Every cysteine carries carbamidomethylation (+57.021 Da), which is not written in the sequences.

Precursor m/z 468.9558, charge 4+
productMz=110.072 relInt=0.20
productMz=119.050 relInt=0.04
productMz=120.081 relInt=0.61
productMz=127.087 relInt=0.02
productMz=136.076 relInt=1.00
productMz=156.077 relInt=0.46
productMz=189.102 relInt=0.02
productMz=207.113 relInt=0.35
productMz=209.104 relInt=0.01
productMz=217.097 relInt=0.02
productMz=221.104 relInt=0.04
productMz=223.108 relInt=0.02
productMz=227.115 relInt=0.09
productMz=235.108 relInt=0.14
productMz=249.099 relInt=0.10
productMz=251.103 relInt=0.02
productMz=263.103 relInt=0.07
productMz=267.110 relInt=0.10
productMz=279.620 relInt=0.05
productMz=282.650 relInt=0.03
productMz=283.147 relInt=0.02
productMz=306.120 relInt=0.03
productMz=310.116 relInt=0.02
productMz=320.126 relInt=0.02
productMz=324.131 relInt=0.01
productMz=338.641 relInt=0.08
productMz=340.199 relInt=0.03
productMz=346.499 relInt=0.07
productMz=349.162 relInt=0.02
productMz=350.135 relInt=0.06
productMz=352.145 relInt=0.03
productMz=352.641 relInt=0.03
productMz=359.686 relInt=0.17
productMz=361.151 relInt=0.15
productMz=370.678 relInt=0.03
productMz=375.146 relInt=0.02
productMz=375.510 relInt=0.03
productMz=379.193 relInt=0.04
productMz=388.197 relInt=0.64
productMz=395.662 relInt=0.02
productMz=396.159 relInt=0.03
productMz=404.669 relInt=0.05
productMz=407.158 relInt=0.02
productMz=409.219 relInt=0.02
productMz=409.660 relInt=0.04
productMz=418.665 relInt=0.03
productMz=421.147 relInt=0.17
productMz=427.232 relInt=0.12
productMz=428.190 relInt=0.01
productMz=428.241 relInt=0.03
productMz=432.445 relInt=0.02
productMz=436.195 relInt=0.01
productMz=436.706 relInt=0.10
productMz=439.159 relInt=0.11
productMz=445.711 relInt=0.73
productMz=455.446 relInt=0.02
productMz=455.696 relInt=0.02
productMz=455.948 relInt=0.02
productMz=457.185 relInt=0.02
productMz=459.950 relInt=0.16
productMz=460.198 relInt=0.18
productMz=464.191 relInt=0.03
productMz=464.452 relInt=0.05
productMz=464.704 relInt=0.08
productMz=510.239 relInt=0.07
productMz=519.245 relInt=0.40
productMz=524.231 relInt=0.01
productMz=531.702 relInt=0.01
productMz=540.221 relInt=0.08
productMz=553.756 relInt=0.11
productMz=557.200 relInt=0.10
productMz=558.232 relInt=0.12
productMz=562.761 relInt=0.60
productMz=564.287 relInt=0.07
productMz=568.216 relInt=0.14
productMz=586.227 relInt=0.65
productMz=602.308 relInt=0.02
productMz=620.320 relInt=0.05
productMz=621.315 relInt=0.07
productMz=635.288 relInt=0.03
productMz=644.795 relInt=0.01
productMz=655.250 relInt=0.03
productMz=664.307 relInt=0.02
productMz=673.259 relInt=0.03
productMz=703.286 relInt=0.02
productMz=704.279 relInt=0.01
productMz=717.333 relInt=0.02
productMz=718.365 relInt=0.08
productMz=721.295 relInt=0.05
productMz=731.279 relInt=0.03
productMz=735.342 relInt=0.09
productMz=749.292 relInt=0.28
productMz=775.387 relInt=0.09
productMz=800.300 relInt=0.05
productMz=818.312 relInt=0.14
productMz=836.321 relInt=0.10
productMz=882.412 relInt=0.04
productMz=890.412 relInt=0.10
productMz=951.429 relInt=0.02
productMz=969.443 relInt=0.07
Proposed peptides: {"EHGDFYSFDGPGHSLAH": "99%"}
Mods: none; Molecular formula: C84H109N23O27; Calculated monoisotopic mass: 1871.7863 Da; Share of listed intensity explained: 83%; Backbone bonds with an ion: 15 of 16; From protein: Stromelysin-2 (MMP10, P09238); Organism: Homo sapiens
Ions assigned: 110.072 -> immonium H | 120.081 -> immonium F | 136.076 -> immonium Y | 156.077 -> y1 | 207.113 -> internal-SF-CO | 209.104 -> y2-H2O | 217.097 -> internal-SF-H2O | 223.108 -> internal-YS-CO | 227.115 -> y2 | 235.108 -> internal-SF | 249.099 -> b2-H2O | 251.103 -> internal-YS | 263.103 -> internal-DF | 267.110 -> b2 | 282.650 -> y5^2+ | 306.120 -> b3-H2O | 310.116 -> internal-HGD | 320.126 -> internal-GDF | 324.131 -> b3 | 340.199 -> y3 | 346.499 -> y10^3+ | 349.162 -> internal-GPGH | 350.135 -> internal-SFD | 359.686 -> y7^2+ | 375.146 -> b6^2+ | 375.510 -> y11^3+ | 379.193 -> y8-H2O^2+ | 388.197 -> y8^2+ | 407.158 -> internal-SFDG | 409.219 -> y4-H2O | 409.660 -> b7-H2O^2+ | 418.665 -> b7^2+ | 421.147 -> b4-H2O | 427.232 -> y4 | 436.706 -> y9-H2O^2+ | 439.159 -> b4 | 445.711 -> y9^2+ | 457.185 -> internal-HGDF | 464.452 -> precursor-H2O^4+ | 464.704 -> precursor-H2O^4+ 13C | 510.239 -> y10-H2O^2+ | 519.245 -> y10^2+ | 553.756 -> y11-H2O^2+ | 558.232 -> a5 | 562.761 -> y11^2+ | 564.287 -> y5 | 568.216 -> b5-H2O | 586.227 -> b5 | 621.315 -> y6 | 635.288 -> y12-H2O^2+ | 718.365 -> y7 | 721.295 -> a6 | 731.279 -> b6-H2O | 749.292 -> b6 | 775.387 -> y8 | 818.312 -> b7-H2O | 836.321 -> b7 | 890.412 -> y9

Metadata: In terms of species, the sample is from Homo sapiens. Fragmentation: HCD.